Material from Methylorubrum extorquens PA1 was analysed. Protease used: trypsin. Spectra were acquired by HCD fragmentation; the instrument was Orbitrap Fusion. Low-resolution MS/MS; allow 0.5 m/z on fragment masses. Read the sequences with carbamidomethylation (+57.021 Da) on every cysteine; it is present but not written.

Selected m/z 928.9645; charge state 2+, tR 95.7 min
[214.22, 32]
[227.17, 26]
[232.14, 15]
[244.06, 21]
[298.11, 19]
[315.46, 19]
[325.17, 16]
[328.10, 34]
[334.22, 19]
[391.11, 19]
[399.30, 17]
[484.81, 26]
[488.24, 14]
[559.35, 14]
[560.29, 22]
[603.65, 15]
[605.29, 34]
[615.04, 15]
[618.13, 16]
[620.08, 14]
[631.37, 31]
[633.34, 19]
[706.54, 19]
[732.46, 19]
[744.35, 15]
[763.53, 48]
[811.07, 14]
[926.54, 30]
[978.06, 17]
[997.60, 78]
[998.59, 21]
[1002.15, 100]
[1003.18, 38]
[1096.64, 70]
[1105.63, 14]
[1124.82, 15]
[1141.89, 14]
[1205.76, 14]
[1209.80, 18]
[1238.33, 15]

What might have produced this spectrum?
QDFADALVAYGTPYLGR (99%)

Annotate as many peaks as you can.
{"232.14": "y2 +GR", "605.29": "y5 +PYL", "706.54": "y6 +T", "763.53": "y7 +G", "926.54": "y8 +Y", "997.60": "y9 +A", "1096.64": "y10 +V", "1209.80": "y11 +L", "244.06": "b2 +QD", "391.11": "b3 +F", "214.22": "y2-H2O", "227.17": "b2-NH3", "559.35": "b5-H2O", "560.29": "b5-NH3", "631.37": "b6-NH3", "744.35": "b7-NH3", "998.59": "y9 13C"}

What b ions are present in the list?
b2 and b3.

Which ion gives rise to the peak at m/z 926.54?
The m/z 926.54 peak is y8, meaning the last 8 residues (YGTPYLGR), charge 1+.

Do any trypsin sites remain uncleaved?
Count: 0.